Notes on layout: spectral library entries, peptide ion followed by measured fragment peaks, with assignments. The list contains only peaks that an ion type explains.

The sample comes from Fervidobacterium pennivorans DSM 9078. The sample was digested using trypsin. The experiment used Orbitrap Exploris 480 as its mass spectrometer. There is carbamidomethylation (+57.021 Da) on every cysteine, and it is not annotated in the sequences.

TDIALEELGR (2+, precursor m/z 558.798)
175.12,"14" = y1;189.09,"18" = a2;217.08,"49" = b2;232.14,"9" = y2;300.16,"38" = DIA internal;312.16,"5" = b3-H2O
330.17,"26" = b3;345.23,"13" = y3;401.20,"10" = b4;413.24,"48" = DIAL internal;474.27,"17" = y4;603.31,"42" = y5
716.39,"69" = y6;787.43,"100" = y7;900.51,"34" = y8;1015.54,"8" = y9
P(correct): 0.99

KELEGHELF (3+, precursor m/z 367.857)
120.08,"100" = immonium F;166.09,"21" = y1;240.14,"5" = b2-H2O;324.13,"3" = EGH internal;339.17,"4" = b6-NH3++;347.68,"15" = b6++
403.19,"2" = b7-H2O++;403.69,"3" = b7-NH3++;412.20,"13" = b7++;694.35,"9" = b6;823.39,"4" = b7
P(correct): 0.95

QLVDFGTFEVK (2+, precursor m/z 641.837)
120.08,"100" = immonium F;129.10,"71" = y1-H2O;130.09,"32" = y1-NH3;147.11,"54" = y1;214.15,"35" = a2;224.14,"17" = b2-H2O
242.15,"16" = b2;246.18,"14" = y2;605.33,"21" = y5-H2O;632.83,"12" = prec-H2O++;633.33,"13" = prec-H2O++ 13C;680.36,"22" = y6
827.43,"23" = y7;942.46,"31" = y8;1019.48,"12" = b9-H2O;1041.52,"23" = y9
P(correct): 0.99

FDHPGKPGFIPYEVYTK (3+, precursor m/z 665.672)
120.08,"25" = immonium F;129.10,"100" = y1-H2O;130.09,"13" = y1-NH3;136.08,"29" = immonium Y;147.11,"27" = y1;248.16,"17" = y2
400.16,"32" = b3;411.22,"16" = y3;450.23,"23" = y7++;510.29,"11" = y4;639.33,"11" = y5;802.40,"17" = y6
899.45,"74" = y7;983.47,"11" = b9;1012.53,"14" = y8;1313.68,"13" = y11
P(correct): 0.99

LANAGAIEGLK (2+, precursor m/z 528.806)
129.10,"100" = y1-H2O;130.09,"21" = y1-NH3;147.11,"37" = y1;157.13,"99" = a2;185.13,"56" = b2;299.17,"23" = b3
317.22,"30" = y3;446.26,"23" = y4;559.35,"16" = y5;687.40,"55" = y7;758.44,"35" = y8
P(correct): 0.99